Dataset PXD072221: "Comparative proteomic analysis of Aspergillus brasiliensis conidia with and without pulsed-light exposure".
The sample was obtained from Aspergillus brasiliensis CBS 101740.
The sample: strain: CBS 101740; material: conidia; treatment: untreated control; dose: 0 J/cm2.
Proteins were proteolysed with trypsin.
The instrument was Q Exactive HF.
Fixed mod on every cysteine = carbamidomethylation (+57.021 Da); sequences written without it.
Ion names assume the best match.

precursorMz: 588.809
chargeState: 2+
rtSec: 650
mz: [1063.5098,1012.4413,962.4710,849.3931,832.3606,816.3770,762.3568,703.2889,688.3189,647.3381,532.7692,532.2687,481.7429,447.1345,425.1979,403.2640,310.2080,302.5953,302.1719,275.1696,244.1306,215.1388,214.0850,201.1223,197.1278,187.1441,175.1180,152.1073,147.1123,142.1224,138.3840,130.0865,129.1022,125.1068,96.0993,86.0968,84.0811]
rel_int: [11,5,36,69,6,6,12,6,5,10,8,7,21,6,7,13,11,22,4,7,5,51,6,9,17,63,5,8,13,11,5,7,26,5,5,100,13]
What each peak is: y1 147.1123 | y2 275.1696 | y3 403.2640 | y5 647.3381 | y6 762.3568 | y7 849.3931 | y7²⁺ 425.1979 | y8 962.4710 | y8²⁺ 481.7429 | y9 1063.5098 | y9²⁺ 532.2687 | b2 215.1388 | y1-H2O 129.1022 | y1-NH3 130.0865 | y7-NH3 832.3606 | b2-H2O 197.1278 | b3-H2O 310.2080 | a2 187.1441 | int IS 201.1223 | int TIS 302.1719 | int SDED 447.1345 | immonium K-NH3 84.0811 | immonium L/I 86.0968 | y9²⁺ 13C 532.7692
Suggested sequence: LTISDEDKQK
Match confidence: 99%
Also possible: nothing close
Mods: none
Share of listed intensity explained: 85%
Cleavages seen: 8 of 9
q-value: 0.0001
Protein: Endoplasmic reticulum chaperone BIP (ASPBRDRAFT_54786, A0A1L9UND1)
Location: 556-565
Species: Aspergillus brasiliensis
Stretches of unproven order: E6-D7